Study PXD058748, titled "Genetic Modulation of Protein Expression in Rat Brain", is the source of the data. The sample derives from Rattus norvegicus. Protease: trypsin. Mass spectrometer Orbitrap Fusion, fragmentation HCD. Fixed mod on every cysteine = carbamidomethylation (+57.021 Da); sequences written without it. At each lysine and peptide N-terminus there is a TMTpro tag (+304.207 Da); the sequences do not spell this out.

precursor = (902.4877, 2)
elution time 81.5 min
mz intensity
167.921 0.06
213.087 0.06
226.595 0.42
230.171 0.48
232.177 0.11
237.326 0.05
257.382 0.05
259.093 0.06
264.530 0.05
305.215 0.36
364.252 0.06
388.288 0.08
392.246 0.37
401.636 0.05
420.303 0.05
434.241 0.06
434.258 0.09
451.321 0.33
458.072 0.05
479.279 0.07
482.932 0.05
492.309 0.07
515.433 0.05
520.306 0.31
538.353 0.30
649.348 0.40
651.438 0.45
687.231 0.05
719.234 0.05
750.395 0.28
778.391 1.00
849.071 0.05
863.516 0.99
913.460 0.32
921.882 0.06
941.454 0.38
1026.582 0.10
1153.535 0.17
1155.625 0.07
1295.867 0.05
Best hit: SQEEYPDLSK
Reliability: 99%
Lower-ranked matches: n/a
Theoretical neutral mass: 1802.9547 Da | Error: +3.4 ppm | Explained intensity: 75% | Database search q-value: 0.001 | Taxon: Rattus norvegicus | Precursor neutral mass: 1802.961 Da
Identified fragments: 778.39 (b4); 863.52 (y5); 651.44 (y3); 649.35 (b3); 941.45 (b5); 392.25 (b1); 305.22 (intact tag); 451.32 (y1); 913.46 (a5); 520.31 (b2); 538.35 (y2); 750.40 (a4); 1153.54 (b7); 1026.58 (y6); 492.31 (a2); 1155.63 (y7); 364.25 (a1); 259.09 (int EE); 213.09 (int PD)